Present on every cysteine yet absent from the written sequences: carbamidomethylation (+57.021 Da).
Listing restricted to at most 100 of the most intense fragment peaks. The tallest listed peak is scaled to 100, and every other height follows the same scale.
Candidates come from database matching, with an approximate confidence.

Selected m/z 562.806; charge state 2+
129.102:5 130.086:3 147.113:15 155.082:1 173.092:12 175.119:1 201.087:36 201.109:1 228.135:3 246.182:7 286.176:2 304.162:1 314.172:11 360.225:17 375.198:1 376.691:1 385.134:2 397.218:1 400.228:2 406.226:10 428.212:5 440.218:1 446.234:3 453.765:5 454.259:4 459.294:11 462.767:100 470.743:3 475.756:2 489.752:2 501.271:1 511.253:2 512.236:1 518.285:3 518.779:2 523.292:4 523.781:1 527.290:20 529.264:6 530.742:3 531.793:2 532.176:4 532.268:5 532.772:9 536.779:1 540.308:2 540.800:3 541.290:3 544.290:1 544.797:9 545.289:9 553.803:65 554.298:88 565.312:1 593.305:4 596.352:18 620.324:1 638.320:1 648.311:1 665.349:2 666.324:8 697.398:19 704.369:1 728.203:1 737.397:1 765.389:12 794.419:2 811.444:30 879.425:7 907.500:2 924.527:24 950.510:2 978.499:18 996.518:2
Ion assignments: 147.113 -> y1+, 246.182 -> y2+, 360.225 -> y3+, 459.294 -> y4+, 596.352 -> y5+, 697.398 -> y6+, 811.444 -> y7+, 406.226 -> y7++, 924.527 -> y8+, 462.767 -> y8++, 527.290 -> y9++, 201.087 -> b2+, 314.172 -> b3+, 428.212 -> b4+, 529.264 -> b5+, 666.324 -> b6+, 765.389 -> b7+, 879.425 -> b8+, 440.218 -> b8++, 978.499 -> b9+, 489.752 -> b9++, 129.102 -> y1-H2O+, 130.086 -> y1-NH3+, 794.419 -> y7-NH3+, 397.218 -> y7-H2O++, 907.500 -> y8-NH3+, 453.765 -> y8-H2O++, 454.259 -> y8-NH3++, 518.285 -> y9-H2O++, 518.779 -> y9-NH3++, 511.253 -> b5-H2O+, 512.236 -> b5-NH3+, 648.311 -> b6-H2O+, 173.092 -> a2+, 286.176 -> a3+, 501.271 -> a5+, 737.397 -> a7+, 950.510 -> a9+, 553.803 -> precursor-H2O++, 554.298 -> precursor-NH3++, 228.135 -> int LN
Suggested sequence: AELNTHVNVK
Confidence in the match: 99%
Alternative assignments: none
Theoretical neutral mass: 1123.5986 Da; Matched intensity: 87%; Bond coverage: 9 of 9; Measured neutral mass: 1123.597 Da; Residues whose order the peaks leave open: none

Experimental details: Sample details: run type: standard. Method used for fragmentation: HCD. Origin: chemical peptide synthesis.